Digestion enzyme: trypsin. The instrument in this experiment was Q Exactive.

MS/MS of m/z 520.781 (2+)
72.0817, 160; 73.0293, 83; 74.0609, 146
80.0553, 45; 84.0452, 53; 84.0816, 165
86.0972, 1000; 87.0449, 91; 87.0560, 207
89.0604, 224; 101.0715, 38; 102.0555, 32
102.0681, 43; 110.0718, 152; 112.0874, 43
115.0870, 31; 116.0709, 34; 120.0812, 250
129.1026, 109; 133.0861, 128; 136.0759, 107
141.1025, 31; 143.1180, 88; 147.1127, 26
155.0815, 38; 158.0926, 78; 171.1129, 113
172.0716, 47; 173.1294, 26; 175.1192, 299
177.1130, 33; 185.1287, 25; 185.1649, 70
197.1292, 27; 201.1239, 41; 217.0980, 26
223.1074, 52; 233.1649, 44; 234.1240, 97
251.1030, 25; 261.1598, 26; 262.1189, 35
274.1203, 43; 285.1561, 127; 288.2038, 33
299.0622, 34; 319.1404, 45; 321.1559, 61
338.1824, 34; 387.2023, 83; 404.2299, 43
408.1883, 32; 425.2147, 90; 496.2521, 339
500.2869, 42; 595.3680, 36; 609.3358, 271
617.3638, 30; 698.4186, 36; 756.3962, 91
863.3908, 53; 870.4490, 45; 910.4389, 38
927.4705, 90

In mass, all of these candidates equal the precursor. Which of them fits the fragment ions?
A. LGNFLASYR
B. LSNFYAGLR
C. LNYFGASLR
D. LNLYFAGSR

A

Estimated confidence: 99%
Assignments: Imm-L/I 86.0972; Imm-N 87.0560; Imm-R-NH3 112.0874; Imm-F 120.0812; Imm-Y 136.0759; a2+ 143.1180; y1-NH3+ 158.0926; b2+ 171.1129; internal-GN 172.0716; y1+ 175.1192; internal-LA 185.1287; internal-SY-CO 223.1074; internal-FL-CO 233.1649; internal-NF-CO 234.1240; internal-SY 251.1030; internal-FL 261.1598; internal-NF 262.1189; b3+ 285.1561; internal-GNF 319.1404; y2-NH3+ 321.1559; y2+ 338.1824; y3-NH3+ 408.1883; y3+ 425.2147; y4+ 496.2521; y5+ 609.3358; y7+ 870.4490; y8-NH3+ 910.4389; y8+ 927.4705